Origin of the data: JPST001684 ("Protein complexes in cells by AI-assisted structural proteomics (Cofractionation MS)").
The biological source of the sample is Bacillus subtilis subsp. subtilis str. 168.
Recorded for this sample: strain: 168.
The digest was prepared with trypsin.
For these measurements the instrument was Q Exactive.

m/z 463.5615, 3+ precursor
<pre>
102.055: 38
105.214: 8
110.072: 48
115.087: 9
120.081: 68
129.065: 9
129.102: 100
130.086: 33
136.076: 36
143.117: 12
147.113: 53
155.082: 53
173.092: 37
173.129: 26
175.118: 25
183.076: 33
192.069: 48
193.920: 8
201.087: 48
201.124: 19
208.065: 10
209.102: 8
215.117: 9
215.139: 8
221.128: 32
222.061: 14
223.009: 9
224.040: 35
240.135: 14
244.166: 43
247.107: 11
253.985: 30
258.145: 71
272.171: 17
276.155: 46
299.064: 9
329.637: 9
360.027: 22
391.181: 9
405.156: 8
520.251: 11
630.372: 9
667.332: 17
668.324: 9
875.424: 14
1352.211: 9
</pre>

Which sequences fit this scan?
EAAEIAHYLDEK
P(correct): 99%

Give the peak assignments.
y1+ +K 147.113, y2+ +E 276.155, y3+ +D 391.181, y5+ +YL 667.332, y7+ +AH 875.424, b2+ +EA 201.087, y1-H2O+ 129.102, y1-NH3+ 130.086, y2-H2O+ 258.145, b2-H2O+ 183.076, a1+ 102.055, a2+ 173.092, int AH 209.102, Imm-H 110.072, Imm-Y 136.076

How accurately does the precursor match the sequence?
Calculated m/z 463.5613 implies an error of +0.5 ppm.

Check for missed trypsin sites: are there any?
Zero.

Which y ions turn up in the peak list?
y1, y2, y3, y5 and y7.

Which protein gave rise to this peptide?
GTP pyrophosphokinase YwaC (ywaC, P39583), residues 190 to 201.